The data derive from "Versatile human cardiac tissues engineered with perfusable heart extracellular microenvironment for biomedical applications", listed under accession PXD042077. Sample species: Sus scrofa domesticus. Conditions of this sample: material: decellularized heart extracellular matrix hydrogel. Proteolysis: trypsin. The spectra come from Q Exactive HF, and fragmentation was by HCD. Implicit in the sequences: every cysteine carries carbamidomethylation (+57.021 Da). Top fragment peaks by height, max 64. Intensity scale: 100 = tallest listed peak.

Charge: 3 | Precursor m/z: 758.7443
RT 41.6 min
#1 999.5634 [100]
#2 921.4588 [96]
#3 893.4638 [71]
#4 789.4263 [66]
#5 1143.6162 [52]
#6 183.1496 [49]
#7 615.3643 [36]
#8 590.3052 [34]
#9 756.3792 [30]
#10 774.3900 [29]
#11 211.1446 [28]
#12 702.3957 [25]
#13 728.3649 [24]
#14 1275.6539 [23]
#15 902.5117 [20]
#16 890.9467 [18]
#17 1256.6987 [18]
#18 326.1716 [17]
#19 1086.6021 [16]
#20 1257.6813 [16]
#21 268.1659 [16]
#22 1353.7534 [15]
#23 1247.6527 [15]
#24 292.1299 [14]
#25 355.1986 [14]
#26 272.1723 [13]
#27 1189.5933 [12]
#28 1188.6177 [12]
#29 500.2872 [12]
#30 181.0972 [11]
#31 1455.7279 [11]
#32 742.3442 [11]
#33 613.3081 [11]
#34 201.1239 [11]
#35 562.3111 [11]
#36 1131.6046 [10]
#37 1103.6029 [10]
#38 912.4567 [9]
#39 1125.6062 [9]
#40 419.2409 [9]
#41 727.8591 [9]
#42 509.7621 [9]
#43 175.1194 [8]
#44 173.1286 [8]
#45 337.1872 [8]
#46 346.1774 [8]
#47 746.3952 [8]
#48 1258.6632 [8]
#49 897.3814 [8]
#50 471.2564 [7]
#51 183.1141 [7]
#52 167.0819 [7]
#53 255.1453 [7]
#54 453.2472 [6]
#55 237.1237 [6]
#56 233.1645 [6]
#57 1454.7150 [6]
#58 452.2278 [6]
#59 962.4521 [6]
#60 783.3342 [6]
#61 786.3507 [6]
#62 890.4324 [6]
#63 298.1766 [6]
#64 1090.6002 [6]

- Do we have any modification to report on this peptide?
  No, nothing to report.

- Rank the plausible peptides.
  - RTFGGAPSFPLGSPLSSPVFPR (prob. 99%)

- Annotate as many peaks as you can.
  y1 (175.1194), y2 (272.1723), y3 (419.2409), y5 (615.3643), y6 (702.3957), y7 (789.4263), y8 (902.5117), y9 (999.5634), y9++ (500.2872), y10 (1086.6021), y11 (1143.6162), y12 (1256.6987), y13 (1353.7534), b6 (590.3052), b8 (774.3900), b9 (921.4588), b10++ (509.7621), b11 (1131.6046), b12 (1188.6177), b13 (1275.6539), y2-NH3 (255.1453), y11-H2O (1125.6062), b8-H2O (756.3792), b9-H2O++ (452.2278), a6 (562.3111), a8 (746.3952), a9 (893.4638), a11 (1103.6029), a13 (1247.6527), int(LS-CO) (173.1286), int(LS-H2O) (183.1141), int(PL-CO) (183.1496), int(LS) (201.1239), int(PL) (211.1446), int(PLG) (268.1659), int(SPL) (298.1766), int(PLGS) (355.1986)

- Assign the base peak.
  That peak, m/z 999.5634, is y9: the last 9 residues (PLSSPVFPR), charge 1+.

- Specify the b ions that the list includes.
  b6, b8, b9, b10, b11, b12 and b13.